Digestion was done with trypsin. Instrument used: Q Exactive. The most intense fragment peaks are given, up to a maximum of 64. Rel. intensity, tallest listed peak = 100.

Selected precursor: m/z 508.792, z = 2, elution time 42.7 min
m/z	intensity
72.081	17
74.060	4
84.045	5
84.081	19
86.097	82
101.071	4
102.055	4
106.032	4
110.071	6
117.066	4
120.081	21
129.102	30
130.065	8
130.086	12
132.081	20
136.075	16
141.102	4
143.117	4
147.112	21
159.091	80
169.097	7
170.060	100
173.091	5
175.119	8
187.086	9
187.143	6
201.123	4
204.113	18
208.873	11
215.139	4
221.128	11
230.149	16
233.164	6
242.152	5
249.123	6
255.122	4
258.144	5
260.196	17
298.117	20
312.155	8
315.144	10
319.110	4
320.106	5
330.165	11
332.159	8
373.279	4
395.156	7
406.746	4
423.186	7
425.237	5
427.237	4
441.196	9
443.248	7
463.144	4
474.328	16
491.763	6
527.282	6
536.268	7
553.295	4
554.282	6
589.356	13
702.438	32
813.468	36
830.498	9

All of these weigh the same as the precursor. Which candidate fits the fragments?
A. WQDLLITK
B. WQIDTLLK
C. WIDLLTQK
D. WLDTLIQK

(B)
Matched b and y ions by option: 5 for A, 8 for B, 2 for C and 2 for D.

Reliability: high
Ions assigned: 86.097 (immonium L/I), 159.091 (immonium W), 813.468 (y(7)-NH3), 702.438 (y(6)), 129.102 (y(1)-H2O), 147.112 (y(1)), 298.117 (b(2)-NH3), 84.081 (immonium K-NH3), 260.196 (y(2)), 474.328 (y(4)), 589.356 (y(5)), 130.086 (y(1)-NH3), 330.165 (int(IDT)), 315.144 (b(2)), 830.498 (y(7)), 312.155 (int(IDT-H2O)), 443.248 (int(IDTL)), 187.143 (int(TL-CO)), 84.045 (immonium Q-NH3), 242.152 (int(QI)), 406.746 (y(7)-H2O^2+), 74.060 (immonium T), 101.071 (immonium Q), 373.279 (y(3)), 215.139 (int(TL))